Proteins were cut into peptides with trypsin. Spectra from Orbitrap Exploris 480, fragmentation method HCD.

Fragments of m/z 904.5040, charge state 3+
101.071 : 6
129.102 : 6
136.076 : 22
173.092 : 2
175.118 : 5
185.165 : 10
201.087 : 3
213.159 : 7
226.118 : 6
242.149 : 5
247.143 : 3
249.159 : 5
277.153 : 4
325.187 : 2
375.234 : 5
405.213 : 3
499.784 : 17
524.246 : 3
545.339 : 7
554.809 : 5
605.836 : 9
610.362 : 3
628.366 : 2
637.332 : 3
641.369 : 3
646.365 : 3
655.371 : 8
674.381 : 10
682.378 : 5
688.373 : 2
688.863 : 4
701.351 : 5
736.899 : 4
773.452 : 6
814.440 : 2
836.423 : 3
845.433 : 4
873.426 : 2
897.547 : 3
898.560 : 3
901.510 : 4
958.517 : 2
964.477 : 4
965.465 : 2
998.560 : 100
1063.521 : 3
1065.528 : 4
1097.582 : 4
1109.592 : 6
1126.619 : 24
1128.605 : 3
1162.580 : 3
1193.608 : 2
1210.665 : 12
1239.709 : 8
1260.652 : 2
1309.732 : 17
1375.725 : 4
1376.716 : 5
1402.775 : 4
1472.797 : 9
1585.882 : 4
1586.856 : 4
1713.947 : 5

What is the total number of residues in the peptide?
25 residues in total.

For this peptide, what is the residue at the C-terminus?
Arginine, i.e. R.

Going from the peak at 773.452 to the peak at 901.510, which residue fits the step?
Difference 128.058, in line with glutamine (Q) (residue mass 128.059).

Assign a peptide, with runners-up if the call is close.
VIGTGTVKPVEEVYIQPQVEGLSIR (prob. 99%)

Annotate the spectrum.
101.07 → imm. Q
136.08 → imm. Y
175.12 → y1
185.17 → a2
213.16 → b2
226.12 → internal-QP
242.15 → internal-IQ
249.16 → internal-YI-CO
277.15 → internal-YI
325.19 → internal-PQV
375.23 → y3
405.21 → internal-YIQ
499.78 → y9++
545.34 → y5
554.81 → y10-H2O++
605.84 → b12++
628.37 → b7
646.37 → b13-H2O++
655.37 → b13++
674.38 → y6
736.90 → b14++
773.45 → y7
901.51 → y8
998.56 → y9
1109.59 → y10-NH3
1126.62 → y10
1210.67 → b12
1239.71 → y11
1309.73 → b13
1402.78 → y12
1472.80 → b14
1585.88 → b15
1713.95 → b16
Likely interfering peptide: IDPEEQKAELDVAAANLQSAEAQQTQAQLAYDR, charge 4, m/z 904.44; its peaks: y4 524.25, y5 637.33, y7 836.42, y8 964.48, y9 1065.53